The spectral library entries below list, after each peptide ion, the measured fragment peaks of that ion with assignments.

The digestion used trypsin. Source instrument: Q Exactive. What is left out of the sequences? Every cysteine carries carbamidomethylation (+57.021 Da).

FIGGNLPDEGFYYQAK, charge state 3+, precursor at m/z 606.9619
(120.081, 100) immonium F
(136.076, 50) immonium Y
(233.165, 28) a2
(129.103, 19) y1-H2O
(215.139, 19)
(159.092, 18)
(602.332, 18) b6
(229.094, 17) int(GGN)
(213.087, 16) int(PD)
(509.273, 16) y4
(673.373, 16)
(329.183, 14) y3-NH3
(147.112, 14) y1
(218.150, 13) y2
(444.222, 12)
(672.333, 10) y5
(243.134, 10)
(130.087, 10) y1-NH3
(110.072, 10)
(203.103, 10)
(342.130, 9) int(PDE)
(101.070, 8) immonium Q
(857.505, 8)
(292.129, 8) int(YQ)
(342.177, 8) int(IGGN)
(786.464, 7)
(261.159, 7) b2
(472.220, 7) b5-NH3
(185.093, 7) int(PD-CO)
(197.129, 6)
(338.207, 6)
(328.197, 6) y3-H2O
(314.182, 6)
(346.209, 6) y3
(171.113, 5) int(IG)
(177.103, 4)
(245.077, 4) int(DE)
(557.305, 4)
(876.421, 4) y7
(172.072, 4) int(GN)
(200.140, 3) y2-H2O
(299.139, 3) int(YY-CO)
(175.119, 3)
(285.158, 3) int(GNL)
(1179.515, 3)
(1435.693, 3)
(988.478, 3)
(970.587, 3)
(313.155, 3)
(1006.446, 3)
(1120.504, 3) y9
(115.050, 3) int(GG)
(327.133, 3) int(YY)
(157.134, 3)
(455.192, 3) int(YYQ)
(103.055, 3)
(301.227, 3)
(414.198, 3)
(147.102, 3)
(119.049, 3)
(132.081, 3)
(389.238, 3)
(228.134, 3) int(NL)
(130.066, 3)
Match probability: 99%

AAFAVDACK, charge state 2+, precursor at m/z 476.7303
(136.076, 100)
(120.081, 75) immonium F
(129.103, 74) y1-H2O
(110.072, 66)
(130.086, 52) y1-NH3
(147.113, 50) y1
(249.160, 43)
(196.145, 29)
(262.140, 27)
(214.155, 26)
(225.099, 24)
(449.213, 21)
(197.129, 20)
(129.066, 18)
(286.141, 16) int(AVD)
(115.087, 15) a2
(307.143, 15) y2
(712.400, 14)
(575.336, 14)
(566.291, 13)
(224.139, 13)
(338.182, 12)
(173.129, 12)
(493.205, 12) y4
(201.123, 12)
(663.313, 11) y6
(191.118, 11)
(544.288, 11)
(362.183, 11)
(448.228, 11)
(375.223, 10)
(219.113, 9)
(431.204, 9)
(169.134, 8)
(378.180, 7) y3
(277.155, 7)
(143.082, 7) b2
(133.043, 7) immonium C(cam)
(171.112, 6)
(290.156, 6)
(592.276, 6) y5
(529.273, 6)
(101.071, 6)
(935.528, 5)
(226.119, 5)
(488.306, 5)
(487.322, 5)
(458.235, 4)
(276.137, 4)
(333.159, 4)
(112.168, 4)
(203.103, 4)
(356.702, 4)
(267.163, 4)
(676.329, 4)
(756.451, 4)
(269.160, 4)
(207.089, 4)
(451.267, 4)
(788.091, 4)
(207.112, 4)
(251.149, 4)
(380.189, 4)
(361.197, 4)
Match probability: 99%

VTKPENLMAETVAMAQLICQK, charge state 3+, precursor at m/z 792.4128
(435.203, 100) y3
(129.103, 65) y1-H2O
(548.287, 45) y4
(1062.546, 43) y9
(104.054, 37) immonium M
(991.505, 33) y8
(860.473, 32) y7
(661.374, 25) y5
(203.085, 22) int(MA)
(782.444, 21) b7
(1196.598, 20) b11-H2O
(289.098, 20) int(CQ)
(454.228, 20) int(PENL)
(284.125, 20)
(200.103, 19) int(AQ)
(913.468, 19) b8
(607.344, 17)
(230.150, 17) int(TK)
(175.090, 17) int(MA-CO)
(789.435, 15) y6
(173.129, 15) a2
(1197.585, 15) b11-NH3
(101.071, 15) immonium Q
(201.087, 14) int(AE)
(147.113, 14) y1
(313.188, 14) int(AQL)
(341.146, 14) int(PEN)
(258.145, 13) y2-NH3
(201.123, 13) b2
(178.065, 12)
(772.408, 12) y6-NH3
(585.275, 12) int(PENLM)
(418.178, 11) y3-NH3
(331.145, 11) int(MAQ)
(120.082, 11)
(133.043, 11) immonium C(cam)
(275.171, 11) y2
(669.353, 11) b6
(274.122, 11) int(IC)
(213.087, 10)
(127.087, 10)
(309.156, 10)
(515.265, 10) int(QLIC)
(257.161, 9) y2-H2O
(656.311, 9) int(PENLMA)
(130.086, 8) y1-NH3
(102.056, 8) immonium E
(1267.654, 8)
(332.128, 7) int(MAE)
(402.181, 7) int(ICQ)
(242.150, 7) int(QL)
(444.229, 7) int(MAQL)
(1113.565, 7) b10
(713.365, 7)
(227.103, 6) int(PE)
(423.272, 6)
(272.161, 5) int(TVA)
(136.076, 5)
(417.193, 5) y3-H2O
(214.155, 5) int(QL-CO)
(1165.646, 5)
(985.497, 4)
(257.125, 4)
(1161.604, 4) y10
Match probability: 99%